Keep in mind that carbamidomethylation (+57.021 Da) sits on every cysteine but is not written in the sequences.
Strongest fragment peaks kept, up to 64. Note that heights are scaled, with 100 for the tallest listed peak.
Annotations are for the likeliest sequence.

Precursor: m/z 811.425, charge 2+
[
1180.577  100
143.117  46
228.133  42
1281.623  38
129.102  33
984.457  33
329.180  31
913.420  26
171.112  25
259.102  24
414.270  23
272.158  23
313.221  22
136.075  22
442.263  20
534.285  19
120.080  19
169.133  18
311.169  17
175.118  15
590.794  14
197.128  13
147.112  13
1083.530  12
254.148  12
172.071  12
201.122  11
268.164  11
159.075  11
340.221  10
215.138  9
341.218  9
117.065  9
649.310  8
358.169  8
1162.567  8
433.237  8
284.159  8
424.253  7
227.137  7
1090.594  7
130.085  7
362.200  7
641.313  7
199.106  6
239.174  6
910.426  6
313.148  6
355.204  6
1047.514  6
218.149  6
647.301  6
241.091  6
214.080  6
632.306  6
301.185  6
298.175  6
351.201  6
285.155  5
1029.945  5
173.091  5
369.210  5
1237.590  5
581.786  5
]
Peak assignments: 129.102 [y1-H2O], 130.085 [y1-NH3], 136.075 [Y immonium], 143.117 [a2], 147.112 [y1], 159.075 [internal-SA], 169.133 [internal-PV-CO], 171.112 [b2], 173.091 [internal-AT], 197.128 [internal-PV], 199.106 [internal-TP], 201.122 [y2-NH3], 215.138 [internal-IT], 218.149 [y2], 228.133 [b3], 254.148 [internal-GIT-H2O], 268.164 [internal-PVA], 272.158 [internal-GIT], 298.175 [internal-TPV], 313.221 [a4], 341.218 [b4], 362.200 [y4], 369.210 [internal-GITP], 414.270 [a5], 424.253 [b5-H2O], 433.237 [y5], 442.263 [b5], 534.285 [y6], 581.786 [y12-H2O 2+], 590.794 [y12 2+], 632.306 [y13-H2O 2+], 641.313 [y13 2+], 647.301 [internal-PVATYD], 649.310 [y7], 913.420 [y9], 984.457 [y10], 1083.530 [y11], 1162.567 [y12-H2O], 1180.577 [y12], 1281.623 [y13]
Top hit: GLGITPVATYDTAGSAK
Conf.: very high
Runners-up: none
Chemical formula: C71H116N18O25; Explained intensity: 75%; Bond coverage: 13 of 16; From protein: prephenate dehydratase (PHATRDRAFT_3267, B7G3D2); Residues whose order the peaks leave open: G1-L2, T9-Y10, G14-S15

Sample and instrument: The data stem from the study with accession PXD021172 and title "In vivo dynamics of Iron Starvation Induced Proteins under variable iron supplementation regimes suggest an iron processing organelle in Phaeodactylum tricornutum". Species: Phaeodactylum tricornutum. Sample details: material: cells. The peptides come from proteins digested with trypsin. Instrument | Q Exactive Plus.